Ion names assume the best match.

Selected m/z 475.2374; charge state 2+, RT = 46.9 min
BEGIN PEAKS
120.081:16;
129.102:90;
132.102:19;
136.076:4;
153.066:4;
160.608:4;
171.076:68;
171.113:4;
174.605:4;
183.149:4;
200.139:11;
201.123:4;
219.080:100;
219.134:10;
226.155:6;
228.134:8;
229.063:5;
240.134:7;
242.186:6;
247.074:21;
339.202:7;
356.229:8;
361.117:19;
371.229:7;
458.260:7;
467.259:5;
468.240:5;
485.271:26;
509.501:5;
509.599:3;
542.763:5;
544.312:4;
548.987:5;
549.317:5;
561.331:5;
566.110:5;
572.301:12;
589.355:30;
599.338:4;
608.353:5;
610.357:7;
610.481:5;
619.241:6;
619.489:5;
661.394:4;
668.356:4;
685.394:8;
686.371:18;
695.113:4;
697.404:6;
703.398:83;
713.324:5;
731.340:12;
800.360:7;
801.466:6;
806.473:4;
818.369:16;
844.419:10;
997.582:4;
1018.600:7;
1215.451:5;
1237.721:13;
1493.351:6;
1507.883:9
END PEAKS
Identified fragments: 132.10 -> y1, 200.14 -> int. NL-CO, 201.12 -> y2-H2O, 219.08 -> a2, 219.13 -> y2, 228.13 -> int. NL, 229.06 -> b2-H2O, 242.19 -> int. LK, 247.07 -> b2, 356.23 -> int. NLK, 361.12 -> b3, 371.23 -> int. LKE, 458.26 -> y4-H2O, 485.27 -> int. NLKE, 589.36 -> y5, 686.37 -> y6-NH3, 703.40 -> y6, 713.32 -> b6-H2O, 731.34 -> b6, 800.36 -> b7-H2O, 818.37 -> b7
Sequence: DMNLKESL
Match confidence: probable
Mods: none; Chemical formula: C39H68N10O15S; Calculated monoisotopic mass: 948.4586 Da; Intensity explained: 51%; Bonds covered: 4 of 7; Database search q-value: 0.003; Source protein: Eukaryotic initiation factor 4A-II (EIF4A2, Q14240)

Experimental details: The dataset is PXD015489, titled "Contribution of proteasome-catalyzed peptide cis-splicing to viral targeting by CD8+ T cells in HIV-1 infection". The specimen is from Homo sapiens. The study asks whether proteasome-catalyzed peptide cis-splicing generates HLA class I-bound HIV-1 epitopes on infected cells. HLA-I peptides were immunoprecipitated from HIV-1-infected and uninfected human cell lines (C8166 T cells and CD4.221 single HLA allele transfectants) and sequenced de novo by LC-MS/MS to find spliced viral peptides. The sample: strain: C8166; material: T cell line cells; treatment: uninfected; extract: HLA class I-bound peptides (W6/32 immunoprecipitation). Which protease was used? None; the peptides were measured undigested. Acquisition instrument: Orbitrap Fusion Lumos.